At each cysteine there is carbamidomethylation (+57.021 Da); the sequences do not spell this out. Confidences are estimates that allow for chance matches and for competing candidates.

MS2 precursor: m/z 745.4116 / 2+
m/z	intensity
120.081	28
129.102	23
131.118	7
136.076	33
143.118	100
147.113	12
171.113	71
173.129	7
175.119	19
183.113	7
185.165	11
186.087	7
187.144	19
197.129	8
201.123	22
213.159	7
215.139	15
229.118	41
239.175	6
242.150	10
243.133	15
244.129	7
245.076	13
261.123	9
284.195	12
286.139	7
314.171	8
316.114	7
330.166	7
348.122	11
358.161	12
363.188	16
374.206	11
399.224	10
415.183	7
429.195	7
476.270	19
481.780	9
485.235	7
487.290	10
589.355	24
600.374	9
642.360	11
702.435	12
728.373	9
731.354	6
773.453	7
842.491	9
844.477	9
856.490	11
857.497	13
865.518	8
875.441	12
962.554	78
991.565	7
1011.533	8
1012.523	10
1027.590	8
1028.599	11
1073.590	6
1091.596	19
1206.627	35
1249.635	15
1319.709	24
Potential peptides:
1. AVLDEPYILLTDK, very likely
2. AVLDEPYILITDK, long shot
These differ only by I and L, which have the same mass.
Mass error: +0.7 ppm
Explained intensity: 69%
Bonds covered: 9 of 12
Measured neutral mass: 1488.809 Da
Explained peaks (best match): y1 (147.113); y3 (363.188); y4 (476.270); y5 (589.355); y6 (702.435); y8 (962.554); y8²⁺ (481.780); y9 (1091.596); y10 (1206.627); y11 (1319.709); b2 (171.113); b3 (284.195); b4 (399.224); y1-H2O (129.102); y2-H2O (244.129); y9-H2O (1073.590); a2 (143.118); int. VL-CO (185.165); int. LT-CO (187.144); int. LT-H2O (197.129); int. LD-CO (201.123); int. VL (213.159); int. LT (215.139); int. LD (229.118); int. DE (245.076); int. PY (261.123); int. LTD (330.166); int. LDE (358.161); int. PYI (374.206); int. PYIL (487.290); int. PYILL (600.374); Y immonium (136.076)

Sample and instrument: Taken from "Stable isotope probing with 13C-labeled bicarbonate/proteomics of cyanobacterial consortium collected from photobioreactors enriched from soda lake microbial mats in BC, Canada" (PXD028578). The origin of the sample is Phormidium sp. OSCR. Conditions of this sample: material: cell pellet; treatment: 13C-bicarbonate (2% 13C); setting: stirred photobioreactor, 16:8 h light:dark. Peptides were produced with trypsin as the protease. Setup: Q Exactive, HCD.